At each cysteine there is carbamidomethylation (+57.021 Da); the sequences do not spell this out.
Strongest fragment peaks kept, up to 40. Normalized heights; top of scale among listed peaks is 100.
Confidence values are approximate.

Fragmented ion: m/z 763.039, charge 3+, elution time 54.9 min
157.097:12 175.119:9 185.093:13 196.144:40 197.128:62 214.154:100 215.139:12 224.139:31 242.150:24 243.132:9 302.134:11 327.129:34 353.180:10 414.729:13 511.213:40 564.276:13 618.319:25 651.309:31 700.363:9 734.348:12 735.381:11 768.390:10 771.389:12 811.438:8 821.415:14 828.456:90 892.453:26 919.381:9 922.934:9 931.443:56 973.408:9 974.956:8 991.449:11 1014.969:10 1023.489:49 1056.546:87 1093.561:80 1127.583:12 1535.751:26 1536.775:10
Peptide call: QLPSPNDPSHSAPMPINQTQK
ID confidence: 0.90
Not ruled out: none
Theoretical neutral mass: 2286.1063 Da; Cleavages seen: 8 of 20; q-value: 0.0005; From protein: AP-1-like transcription factor YAP1 (YAP1, P19880); Location: 201-221; Protein's organism: Saccharomyces cerevisiae
Peak identities:
internal-PS-CO: 157.10
internal-PS: 185.09
a2: 214.15
b2-H2O: 224.14
b2: 242.15
internal-PND: 327.13
y7 2+: 414.73
internal-PSPND: 511.21
y5: 618.32
b7-H2O: 734.35
y14 2+: 768.39
y7-NH3: 811.44
y7: 828.46
y17-NH3 2+: 922.93
y17 2+: 931.44
y18 2+: 974.96
y19-NH3 2+: 1014.97
y19 2+: 1023.49
y9: 1056.55
y10: 1127.58
y14: 1535.75

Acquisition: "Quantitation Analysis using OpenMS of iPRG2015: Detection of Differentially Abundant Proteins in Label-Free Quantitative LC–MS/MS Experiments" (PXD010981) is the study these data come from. Derived from Saccharomyces cerevisiae. Experimental condition: strain: S288c (ATCC 204508); material: tryptic digest of whole cells with spiked-in protein digests; spike-in mixture: sample 1. The digestion used trypsin. Acquired on Q Exactive with HCD.